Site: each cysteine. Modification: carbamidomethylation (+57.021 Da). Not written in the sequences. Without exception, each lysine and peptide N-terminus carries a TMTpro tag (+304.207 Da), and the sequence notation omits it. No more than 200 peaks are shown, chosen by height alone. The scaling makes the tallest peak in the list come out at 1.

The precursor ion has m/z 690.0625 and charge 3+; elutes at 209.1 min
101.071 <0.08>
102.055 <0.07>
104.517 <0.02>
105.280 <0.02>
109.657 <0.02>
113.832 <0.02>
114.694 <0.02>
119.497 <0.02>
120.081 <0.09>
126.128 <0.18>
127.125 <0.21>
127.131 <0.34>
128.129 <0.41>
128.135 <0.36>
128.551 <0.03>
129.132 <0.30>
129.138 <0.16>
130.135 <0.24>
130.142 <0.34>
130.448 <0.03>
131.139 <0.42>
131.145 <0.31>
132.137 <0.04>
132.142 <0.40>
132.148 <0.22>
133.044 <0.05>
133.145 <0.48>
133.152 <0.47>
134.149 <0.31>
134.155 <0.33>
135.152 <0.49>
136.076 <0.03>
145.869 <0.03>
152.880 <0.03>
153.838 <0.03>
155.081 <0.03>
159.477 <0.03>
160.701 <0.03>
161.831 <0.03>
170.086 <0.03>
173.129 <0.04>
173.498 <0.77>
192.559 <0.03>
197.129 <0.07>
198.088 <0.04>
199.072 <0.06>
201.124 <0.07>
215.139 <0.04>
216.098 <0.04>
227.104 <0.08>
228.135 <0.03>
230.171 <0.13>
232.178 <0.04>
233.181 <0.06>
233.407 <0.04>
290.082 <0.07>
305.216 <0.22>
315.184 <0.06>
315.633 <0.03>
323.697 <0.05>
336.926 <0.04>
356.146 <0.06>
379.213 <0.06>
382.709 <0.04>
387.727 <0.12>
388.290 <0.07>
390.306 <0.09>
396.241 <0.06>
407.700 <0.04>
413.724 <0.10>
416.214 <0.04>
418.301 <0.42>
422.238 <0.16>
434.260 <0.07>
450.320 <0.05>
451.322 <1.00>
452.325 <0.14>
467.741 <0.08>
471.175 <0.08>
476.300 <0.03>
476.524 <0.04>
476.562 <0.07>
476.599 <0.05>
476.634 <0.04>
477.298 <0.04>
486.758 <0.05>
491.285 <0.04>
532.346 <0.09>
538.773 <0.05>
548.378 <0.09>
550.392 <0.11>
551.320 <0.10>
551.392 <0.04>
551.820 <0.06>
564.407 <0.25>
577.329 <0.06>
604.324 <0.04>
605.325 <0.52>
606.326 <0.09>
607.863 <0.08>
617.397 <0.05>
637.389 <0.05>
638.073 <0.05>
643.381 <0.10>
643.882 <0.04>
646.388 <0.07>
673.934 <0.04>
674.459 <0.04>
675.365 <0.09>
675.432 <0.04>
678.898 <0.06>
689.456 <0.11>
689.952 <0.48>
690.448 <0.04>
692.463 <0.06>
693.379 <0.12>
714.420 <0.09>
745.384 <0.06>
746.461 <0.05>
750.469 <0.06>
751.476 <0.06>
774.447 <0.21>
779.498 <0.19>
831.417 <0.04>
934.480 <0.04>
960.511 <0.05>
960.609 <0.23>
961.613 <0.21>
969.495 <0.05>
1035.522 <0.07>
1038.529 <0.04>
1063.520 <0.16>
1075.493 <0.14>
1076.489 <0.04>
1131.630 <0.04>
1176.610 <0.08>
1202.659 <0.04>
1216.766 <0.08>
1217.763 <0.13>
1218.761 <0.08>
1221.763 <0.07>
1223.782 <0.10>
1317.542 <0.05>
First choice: LNNQCELLSQLK
Assignment confidence: very high
Mods: only the fixed ones
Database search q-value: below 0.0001
Precursor neutral mass: 2067.166 Da
Residues the ladder does not order: none
Interpreted peaks:
* 101.071 = Q immonium
* 102.055 = E immonium
* 126.128 = tag reporter
* 127.125 = tag reporter
* 127.131 = tag reporter
* 128.129 = tag reporter
* 128.135 = tag reporter
* 129.132 = tag reporter
* 129.138 = tag reporter
* 130.135 = tag reporter
* 130.142 = tag reporter
* 131.139 = tag reporter
* 131.145 = tag reporter
* 132.137 = tag reporter
* 132.142 = tag reporter
* 132.148 = tag reporter
* 133.044 = C(cam) immonium
* 133.145 = tag reporter
* 133.152 = tag reporter
* 134.149 = tag reporter
* 134.155 = tag reporter
* 135.152 = tag reporter
* 305.216 = intact tag
* 390.306 = a1
* 418.301 = b1
* 451.322 = y1
* 452.325 = y1 13C
* 532.346 = b2
* 564.407 = y2
* 646.388 = b3
* 674.459 = y3-H2O
* 692.463 = y3
* 774.447 = b4
* 779.498 = y4
* 934.480 = b5
* 1035.522 = a6
* 1063.520 = b6
* 1176.610 = b7

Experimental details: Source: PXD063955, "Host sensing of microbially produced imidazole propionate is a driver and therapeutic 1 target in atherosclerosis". Origin (species): Mus musculus. enzyme=trypsin. Instrument = Orbitrap Fusion; fragmentation = HCD.